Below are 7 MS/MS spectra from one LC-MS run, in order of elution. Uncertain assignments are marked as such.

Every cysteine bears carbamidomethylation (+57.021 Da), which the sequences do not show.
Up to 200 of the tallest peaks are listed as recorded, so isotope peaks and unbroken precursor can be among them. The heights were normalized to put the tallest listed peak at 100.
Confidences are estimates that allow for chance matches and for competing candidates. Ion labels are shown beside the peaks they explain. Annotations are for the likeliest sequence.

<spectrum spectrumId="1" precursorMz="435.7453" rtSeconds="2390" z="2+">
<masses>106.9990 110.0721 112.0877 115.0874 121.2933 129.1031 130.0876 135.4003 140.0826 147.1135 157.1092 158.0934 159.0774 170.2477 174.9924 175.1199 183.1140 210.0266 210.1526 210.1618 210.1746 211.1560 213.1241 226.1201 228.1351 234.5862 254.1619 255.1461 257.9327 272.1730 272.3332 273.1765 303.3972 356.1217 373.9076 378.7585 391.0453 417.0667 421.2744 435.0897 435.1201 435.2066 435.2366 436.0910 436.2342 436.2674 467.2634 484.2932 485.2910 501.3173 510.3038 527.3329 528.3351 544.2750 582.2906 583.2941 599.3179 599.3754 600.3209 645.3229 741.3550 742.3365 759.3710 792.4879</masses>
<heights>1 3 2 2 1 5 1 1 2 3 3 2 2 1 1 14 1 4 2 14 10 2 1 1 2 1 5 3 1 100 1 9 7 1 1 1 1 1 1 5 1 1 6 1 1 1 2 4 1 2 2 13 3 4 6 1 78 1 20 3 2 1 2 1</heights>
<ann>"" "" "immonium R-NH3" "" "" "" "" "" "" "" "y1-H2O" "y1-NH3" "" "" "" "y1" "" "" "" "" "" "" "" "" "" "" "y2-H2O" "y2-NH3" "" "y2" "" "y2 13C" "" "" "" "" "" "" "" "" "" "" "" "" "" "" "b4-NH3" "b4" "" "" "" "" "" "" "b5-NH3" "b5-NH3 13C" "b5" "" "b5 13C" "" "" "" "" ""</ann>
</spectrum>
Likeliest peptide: RVVEDPR (prob. 0.45)

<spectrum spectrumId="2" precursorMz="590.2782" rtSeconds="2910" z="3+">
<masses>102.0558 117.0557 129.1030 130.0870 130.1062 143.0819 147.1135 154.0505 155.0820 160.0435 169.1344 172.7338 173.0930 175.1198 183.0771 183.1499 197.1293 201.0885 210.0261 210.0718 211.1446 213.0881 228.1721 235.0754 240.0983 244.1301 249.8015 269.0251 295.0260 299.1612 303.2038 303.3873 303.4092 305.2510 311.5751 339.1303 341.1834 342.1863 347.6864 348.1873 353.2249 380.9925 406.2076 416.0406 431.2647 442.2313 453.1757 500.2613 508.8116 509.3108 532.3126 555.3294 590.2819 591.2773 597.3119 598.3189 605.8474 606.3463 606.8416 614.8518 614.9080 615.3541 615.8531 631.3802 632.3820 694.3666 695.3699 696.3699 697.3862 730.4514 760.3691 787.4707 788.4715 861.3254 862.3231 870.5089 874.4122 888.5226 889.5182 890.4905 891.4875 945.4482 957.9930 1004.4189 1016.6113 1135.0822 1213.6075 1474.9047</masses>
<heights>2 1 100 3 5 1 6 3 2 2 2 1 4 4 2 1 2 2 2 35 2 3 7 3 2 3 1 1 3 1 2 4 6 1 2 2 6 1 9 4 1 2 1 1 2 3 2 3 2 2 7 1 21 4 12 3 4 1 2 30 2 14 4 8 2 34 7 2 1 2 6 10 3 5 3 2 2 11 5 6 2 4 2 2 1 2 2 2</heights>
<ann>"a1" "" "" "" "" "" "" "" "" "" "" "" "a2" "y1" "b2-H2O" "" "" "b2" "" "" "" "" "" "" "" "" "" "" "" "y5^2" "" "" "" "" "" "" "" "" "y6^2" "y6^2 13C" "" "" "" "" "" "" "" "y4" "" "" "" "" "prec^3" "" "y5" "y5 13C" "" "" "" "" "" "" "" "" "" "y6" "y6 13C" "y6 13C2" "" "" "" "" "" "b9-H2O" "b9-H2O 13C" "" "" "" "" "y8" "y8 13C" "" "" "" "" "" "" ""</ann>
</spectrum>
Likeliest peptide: EASSNSSDTPVPPSTHR (prob. 0.90)
Theoretical neutral mass: 1767.8024 Da
Protein match: GEO07775p1 (Dmel\CG11562, Q9VPN3)

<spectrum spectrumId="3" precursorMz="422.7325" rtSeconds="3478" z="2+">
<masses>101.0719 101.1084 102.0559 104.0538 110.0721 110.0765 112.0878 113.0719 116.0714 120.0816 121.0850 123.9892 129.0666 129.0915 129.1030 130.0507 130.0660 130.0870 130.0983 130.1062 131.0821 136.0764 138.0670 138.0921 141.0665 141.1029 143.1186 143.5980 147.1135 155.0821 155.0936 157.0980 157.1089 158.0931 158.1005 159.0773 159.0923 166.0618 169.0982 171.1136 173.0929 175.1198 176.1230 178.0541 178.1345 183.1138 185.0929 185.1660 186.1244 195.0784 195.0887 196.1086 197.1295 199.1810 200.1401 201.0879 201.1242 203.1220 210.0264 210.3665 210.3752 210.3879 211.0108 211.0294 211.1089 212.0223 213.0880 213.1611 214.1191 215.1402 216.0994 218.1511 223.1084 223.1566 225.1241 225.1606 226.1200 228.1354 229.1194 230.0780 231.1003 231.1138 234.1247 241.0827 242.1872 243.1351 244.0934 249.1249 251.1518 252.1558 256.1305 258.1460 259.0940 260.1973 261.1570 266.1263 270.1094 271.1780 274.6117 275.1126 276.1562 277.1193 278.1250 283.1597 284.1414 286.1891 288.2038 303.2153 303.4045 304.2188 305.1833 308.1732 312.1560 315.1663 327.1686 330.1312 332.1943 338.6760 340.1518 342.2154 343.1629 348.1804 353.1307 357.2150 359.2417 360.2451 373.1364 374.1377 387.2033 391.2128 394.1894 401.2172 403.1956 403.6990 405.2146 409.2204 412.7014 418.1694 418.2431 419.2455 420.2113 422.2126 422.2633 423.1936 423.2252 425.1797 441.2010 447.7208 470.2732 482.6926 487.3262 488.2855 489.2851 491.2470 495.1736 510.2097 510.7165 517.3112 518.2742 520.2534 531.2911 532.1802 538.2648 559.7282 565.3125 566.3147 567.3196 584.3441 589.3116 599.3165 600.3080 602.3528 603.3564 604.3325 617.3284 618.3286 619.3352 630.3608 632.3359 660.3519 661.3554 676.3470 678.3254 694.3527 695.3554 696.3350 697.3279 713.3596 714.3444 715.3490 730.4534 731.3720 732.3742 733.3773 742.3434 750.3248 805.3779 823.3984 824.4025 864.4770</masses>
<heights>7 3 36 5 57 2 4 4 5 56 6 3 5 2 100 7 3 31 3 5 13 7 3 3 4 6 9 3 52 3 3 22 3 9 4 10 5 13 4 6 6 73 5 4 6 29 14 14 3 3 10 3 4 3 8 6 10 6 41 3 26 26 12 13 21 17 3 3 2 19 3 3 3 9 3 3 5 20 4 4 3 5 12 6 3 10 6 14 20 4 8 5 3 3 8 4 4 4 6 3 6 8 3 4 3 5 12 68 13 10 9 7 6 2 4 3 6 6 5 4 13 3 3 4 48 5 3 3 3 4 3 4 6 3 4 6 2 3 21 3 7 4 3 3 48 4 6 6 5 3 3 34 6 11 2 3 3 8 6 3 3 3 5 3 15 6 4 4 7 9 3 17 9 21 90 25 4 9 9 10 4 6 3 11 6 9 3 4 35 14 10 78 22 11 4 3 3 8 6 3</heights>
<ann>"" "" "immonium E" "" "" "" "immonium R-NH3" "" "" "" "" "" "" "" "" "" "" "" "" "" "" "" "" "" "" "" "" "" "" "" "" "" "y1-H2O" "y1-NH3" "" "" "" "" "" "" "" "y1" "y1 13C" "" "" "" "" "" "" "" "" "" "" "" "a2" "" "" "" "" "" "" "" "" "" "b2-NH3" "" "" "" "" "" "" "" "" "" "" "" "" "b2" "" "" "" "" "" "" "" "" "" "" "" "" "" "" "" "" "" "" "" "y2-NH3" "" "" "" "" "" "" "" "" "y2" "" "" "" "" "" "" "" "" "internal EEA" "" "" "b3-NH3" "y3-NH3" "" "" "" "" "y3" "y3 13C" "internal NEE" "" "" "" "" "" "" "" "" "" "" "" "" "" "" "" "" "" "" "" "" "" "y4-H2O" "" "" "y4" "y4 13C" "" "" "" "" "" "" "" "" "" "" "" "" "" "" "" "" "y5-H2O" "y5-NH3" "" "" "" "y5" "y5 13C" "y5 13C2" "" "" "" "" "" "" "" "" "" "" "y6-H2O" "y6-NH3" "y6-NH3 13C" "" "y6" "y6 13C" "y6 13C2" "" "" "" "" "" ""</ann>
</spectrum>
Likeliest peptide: LNEEALR (prob. 0.98)
Theoretical neutral mass: 843.4450 Da
Protein match: Uncharacterized protein, isoform A (Dmel\CG9147, Q9VMI0)

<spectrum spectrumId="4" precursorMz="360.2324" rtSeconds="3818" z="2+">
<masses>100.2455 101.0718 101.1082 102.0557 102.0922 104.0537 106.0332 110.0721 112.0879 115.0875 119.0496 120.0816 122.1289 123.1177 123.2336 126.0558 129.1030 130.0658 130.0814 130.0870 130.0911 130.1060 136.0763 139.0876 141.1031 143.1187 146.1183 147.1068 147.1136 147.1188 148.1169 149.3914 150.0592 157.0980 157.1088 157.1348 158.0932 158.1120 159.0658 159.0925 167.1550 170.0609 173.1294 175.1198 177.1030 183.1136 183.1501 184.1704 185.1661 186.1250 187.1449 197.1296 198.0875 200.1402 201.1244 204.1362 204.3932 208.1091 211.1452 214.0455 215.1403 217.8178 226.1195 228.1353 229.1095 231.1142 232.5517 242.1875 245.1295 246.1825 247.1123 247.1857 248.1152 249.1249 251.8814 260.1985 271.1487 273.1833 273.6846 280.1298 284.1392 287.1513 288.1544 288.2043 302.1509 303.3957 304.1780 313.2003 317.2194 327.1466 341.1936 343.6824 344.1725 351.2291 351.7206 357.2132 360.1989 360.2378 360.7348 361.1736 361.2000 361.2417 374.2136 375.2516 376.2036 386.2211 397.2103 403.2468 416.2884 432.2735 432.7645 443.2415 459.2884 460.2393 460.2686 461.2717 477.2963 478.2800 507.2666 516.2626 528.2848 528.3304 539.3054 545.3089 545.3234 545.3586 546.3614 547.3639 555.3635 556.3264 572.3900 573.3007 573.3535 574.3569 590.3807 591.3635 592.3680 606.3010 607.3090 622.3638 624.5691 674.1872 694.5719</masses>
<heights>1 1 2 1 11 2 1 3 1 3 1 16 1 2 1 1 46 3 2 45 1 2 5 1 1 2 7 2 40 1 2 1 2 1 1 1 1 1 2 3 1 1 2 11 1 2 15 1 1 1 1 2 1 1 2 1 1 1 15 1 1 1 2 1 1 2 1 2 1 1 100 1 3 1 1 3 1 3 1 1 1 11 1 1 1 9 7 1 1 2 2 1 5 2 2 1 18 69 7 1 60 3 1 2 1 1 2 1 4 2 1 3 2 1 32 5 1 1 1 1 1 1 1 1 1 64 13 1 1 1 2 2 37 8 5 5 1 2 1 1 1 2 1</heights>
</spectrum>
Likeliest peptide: not identified

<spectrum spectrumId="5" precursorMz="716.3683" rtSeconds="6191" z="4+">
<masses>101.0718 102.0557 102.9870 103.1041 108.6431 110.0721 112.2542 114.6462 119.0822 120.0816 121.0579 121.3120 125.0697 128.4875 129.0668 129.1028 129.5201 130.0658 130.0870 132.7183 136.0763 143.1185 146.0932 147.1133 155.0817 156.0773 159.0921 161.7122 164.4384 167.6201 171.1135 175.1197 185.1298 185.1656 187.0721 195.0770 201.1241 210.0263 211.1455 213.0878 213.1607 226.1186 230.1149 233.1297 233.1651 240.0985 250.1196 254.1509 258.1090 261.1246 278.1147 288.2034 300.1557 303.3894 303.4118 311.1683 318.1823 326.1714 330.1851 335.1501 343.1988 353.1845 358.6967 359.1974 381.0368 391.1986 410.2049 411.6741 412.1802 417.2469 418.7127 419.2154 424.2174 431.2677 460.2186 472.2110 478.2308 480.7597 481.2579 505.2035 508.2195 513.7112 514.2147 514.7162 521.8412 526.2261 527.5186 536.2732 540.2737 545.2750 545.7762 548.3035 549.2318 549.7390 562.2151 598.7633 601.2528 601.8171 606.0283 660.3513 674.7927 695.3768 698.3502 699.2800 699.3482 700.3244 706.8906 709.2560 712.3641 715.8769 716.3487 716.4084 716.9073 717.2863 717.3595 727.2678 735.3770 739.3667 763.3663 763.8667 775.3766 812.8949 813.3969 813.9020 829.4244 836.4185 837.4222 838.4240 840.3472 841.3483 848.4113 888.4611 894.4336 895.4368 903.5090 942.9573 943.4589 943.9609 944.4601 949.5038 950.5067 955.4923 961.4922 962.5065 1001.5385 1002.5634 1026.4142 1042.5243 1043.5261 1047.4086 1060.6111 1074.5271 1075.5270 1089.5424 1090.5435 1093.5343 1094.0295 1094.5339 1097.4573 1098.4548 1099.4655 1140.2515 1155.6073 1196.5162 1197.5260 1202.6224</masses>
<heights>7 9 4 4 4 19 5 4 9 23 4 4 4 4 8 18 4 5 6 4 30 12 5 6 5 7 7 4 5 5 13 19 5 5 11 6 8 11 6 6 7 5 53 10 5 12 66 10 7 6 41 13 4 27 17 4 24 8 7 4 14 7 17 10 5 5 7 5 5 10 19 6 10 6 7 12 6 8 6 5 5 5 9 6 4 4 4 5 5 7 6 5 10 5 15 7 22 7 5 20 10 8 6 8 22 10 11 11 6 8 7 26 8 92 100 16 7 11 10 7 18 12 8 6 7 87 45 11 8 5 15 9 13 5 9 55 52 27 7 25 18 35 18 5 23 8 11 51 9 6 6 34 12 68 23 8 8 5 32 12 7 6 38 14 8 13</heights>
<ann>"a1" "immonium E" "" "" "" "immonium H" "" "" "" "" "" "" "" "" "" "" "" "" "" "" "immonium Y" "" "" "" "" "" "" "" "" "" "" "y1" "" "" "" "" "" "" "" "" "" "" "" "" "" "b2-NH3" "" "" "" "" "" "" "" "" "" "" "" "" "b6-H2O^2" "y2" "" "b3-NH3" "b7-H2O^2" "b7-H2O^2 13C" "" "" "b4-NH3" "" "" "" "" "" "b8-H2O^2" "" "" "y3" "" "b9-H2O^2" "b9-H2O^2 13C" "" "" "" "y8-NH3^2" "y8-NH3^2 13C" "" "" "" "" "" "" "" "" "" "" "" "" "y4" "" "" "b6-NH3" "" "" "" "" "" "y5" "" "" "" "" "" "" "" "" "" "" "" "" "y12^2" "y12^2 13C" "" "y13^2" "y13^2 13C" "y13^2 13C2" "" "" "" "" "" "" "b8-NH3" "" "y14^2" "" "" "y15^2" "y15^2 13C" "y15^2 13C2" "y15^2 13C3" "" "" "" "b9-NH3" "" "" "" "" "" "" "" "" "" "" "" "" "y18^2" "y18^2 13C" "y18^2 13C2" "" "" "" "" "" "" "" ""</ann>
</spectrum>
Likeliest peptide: QQLGIHGMLPYVVREPSEQVEHCR (prob. 0.90)
Theoretical neutral mass: 2861.4065 Da

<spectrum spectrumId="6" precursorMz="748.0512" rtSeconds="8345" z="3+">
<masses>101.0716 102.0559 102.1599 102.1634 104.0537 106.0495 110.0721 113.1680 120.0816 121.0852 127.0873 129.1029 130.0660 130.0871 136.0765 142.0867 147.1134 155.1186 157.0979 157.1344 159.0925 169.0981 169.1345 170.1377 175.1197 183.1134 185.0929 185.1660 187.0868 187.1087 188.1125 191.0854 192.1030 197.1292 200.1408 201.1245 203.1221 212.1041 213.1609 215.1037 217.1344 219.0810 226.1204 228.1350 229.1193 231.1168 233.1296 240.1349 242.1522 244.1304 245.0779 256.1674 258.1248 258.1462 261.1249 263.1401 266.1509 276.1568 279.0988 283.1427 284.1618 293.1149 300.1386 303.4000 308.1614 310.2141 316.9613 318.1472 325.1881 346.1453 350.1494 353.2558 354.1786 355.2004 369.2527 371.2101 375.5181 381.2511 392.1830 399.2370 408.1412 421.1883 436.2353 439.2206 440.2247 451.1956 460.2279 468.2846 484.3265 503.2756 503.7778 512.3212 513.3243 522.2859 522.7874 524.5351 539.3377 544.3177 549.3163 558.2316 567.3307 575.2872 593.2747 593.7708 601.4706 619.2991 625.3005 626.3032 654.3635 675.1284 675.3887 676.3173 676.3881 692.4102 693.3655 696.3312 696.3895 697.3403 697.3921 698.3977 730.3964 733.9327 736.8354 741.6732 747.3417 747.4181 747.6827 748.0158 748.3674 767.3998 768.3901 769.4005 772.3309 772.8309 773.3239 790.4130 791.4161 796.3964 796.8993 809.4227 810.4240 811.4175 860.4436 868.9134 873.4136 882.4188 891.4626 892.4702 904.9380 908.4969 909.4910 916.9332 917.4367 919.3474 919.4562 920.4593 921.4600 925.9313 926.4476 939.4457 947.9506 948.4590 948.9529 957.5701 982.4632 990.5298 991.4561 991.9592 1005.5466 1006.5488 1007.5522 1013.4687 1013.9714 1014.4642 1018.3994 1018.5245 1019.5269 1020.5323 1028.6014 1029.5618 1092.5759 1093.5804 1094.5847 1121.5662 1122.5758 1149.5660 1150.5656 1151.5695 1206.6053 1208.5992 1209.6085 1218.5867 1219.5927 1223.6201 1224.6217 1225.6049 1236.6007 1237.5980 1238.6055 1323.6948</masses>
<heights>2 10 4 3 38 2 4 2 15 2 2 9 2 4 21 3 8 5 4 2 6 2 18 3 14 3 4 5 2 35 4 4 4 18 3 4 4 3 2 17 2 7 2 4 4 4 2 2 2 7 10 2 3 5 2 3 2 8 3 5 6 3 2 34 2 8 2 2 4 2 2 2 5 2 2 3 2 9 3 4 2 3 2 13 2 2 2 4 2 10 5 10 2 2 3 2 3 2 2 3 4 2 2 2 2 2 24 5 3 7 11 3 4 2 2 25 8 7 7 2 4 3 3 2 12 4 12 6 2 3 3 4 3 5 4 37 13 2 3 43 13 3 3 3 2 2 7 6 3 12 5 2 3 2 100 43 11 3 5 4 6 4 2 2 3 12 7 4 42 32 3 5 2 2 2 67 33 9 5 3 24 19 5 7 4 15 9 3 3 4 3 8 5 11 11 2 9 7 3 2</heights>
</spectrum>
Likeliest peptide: no confident match

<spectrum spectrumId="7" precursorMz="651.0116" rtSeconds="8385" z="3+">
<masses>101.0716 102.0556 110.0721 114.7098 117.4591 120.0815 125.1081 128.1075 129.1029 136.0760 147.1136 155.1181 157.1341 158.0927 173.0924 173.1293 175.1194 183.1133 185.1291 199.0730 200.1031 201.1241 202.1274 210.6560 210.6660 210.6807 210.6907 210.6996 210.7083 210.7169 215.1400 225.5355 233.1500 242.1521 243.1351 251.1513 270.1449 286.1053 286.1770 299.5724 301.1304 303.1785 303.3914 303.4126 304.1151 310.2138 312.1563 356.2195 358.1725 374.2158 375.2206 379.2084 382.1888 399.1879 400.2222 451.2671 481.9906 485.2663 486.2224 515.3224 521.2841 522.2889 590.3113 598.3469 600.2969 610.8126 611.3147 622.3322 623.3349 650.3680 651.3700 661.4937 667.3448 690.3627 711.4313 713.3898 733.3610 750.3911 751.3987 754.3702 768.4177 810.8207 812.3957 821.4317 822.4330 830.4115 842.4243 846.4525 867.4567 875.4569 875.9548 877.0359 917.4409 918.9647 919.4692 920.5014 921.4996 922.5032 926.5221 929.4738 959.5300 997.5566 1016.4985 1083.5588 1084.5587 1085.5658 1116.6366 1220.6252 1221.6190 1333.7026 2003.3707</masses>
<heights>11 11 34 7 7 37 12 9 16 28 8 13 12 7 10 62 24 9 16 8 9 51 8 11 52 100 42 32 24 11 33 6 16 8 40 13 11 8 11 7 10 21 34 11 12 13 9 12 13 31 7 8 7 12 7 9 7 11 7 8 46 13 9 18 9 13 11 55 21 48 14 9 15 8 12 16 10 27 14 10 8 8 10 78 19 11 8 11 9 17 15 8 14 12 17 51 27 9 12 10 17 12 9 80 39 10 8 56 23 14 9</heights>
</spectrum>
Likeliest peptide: none found

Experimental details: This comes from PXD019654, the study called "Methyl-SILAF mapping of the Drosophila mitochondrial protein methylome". In terms of species, the sample is from Drosophila melanogaster. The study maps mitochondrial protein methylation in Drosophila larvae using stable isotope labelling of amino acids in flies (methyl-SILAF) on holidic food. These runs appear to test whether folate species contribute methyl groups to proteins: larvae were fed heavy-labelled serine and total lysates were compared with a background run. Digestion enzyme: trypsin. Fragmentation: HCD.